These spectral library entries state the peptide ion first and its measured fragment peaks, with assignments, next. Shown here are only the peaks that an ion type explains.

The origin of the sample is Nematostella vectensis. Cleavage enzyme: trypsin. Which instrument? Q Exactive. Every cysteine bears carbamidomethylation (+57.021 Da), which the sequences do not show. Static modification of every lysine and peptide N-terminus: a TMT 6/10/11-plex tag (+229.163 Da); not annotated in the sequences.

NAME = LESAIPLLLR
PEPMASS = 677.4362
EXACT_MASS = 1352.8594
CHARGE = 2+
#Mass,rel. int. (%),assignment
102.055,4,immonium E
112.087,9,immonium R-NH3
158.091,11,y1-NH3
175.118,89,y1
183.148,12,int. IP-CO
199.180,6,int. LL-CO
211.143,23,int. IP
227.174,7,int. LL
230.169,100,whole tag
271.175,12,y2-NH3
288.117,2,int. ESA
288.201,6,y2
315.257,20,a1
324.226,19,int. IPL
343.252,30,b1
384.259,7,y3-NH3
401.200,2,int. ESAI
401.284,3,y3
437.310,4,int. IPLL
444.300,7,a2
472.295,17,b2
531.329,4,a3
559.327,14,b3
594.394,17,y5-NH3
602.369,7,a4
611.420,27,y5
612.353,4,b4-H2O
630.363,53,b4
668.430,7,prec-H2O²⁺
715.450,6,a5
724.504,3,y6
743.446,96,b5
795.539,7,y7
840.495,8,b6
882.570,29,y8
925.584,4,a7
953.582,27,b7
993.598,4,y9-H2O
1011.613,34,y9
1066.663,11,b8
//
Reliability: confident, 99%